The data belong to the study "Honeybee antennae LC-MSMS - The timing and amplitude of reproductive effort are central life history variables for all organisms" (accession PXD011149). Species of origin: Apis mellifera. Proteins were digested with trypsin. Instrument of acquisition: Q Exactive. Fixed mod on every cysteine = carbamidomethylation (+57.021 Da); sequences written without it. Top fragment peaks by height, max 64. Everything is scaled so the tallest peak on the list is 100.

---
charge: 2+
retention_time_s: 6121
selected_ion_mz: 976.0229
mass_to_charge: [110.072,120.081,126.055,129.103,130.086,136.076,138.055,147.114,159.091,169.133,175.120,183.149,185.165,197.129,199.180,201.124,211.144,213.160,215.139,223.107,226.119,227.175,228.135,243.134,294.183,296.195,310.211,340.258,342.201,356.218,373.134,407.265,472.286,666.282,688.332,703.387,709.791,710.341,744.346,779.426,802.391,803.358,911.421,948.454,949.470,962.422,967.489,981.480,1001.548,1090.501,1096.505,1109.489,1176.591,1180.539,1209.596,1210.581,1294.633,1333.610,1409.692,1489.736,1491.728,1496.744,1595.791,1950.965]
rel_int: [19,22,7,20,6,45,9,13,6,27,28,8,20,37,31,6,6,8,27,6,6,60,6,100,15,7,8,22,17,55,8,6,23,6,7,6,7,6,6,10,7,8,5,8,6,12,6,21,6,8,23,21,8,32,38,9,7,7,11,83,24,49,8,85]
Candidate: LELVSSLLDSDEKDLFK
Match confidence: 0.90
Molecular formula: C87H143N19O31; Monoisotopic mass: 1950.0197 Da; Share of listed intensity explained: 36%; Cleavages seen: 11 of 16; Protein match: Apolipophorins (LOC408961, A0A7M7SQ18); Residues: 1710-1726; Neutral mass: 1950.031 Da
Assignments: 120.081: immonium F, 129.103: y1-H2O, 130.086: y1-NH3, 147.114: y1, 215.139: a2, 243.134: b2, 294.183: y2, 342.201: internal ELV, 356.218: b3, 407.265: y3, 779.426: y6, 967.489: precursor-NH3++, 981.480: y8, 1096.505: y9, 1209.596: y10, 1409.692: y12, 1496.744: y13, 1595.791: y14
Probably mixed in: LLIVTDPSTDHQPITEASYVNIPVIAFCNTDSPLR, charge 4, m/z 975.00; its peaks: 175.120: y1, 227.175: b2, 340.258: b3, 472.286: y4, 1180.539: y10, 1489.736: y13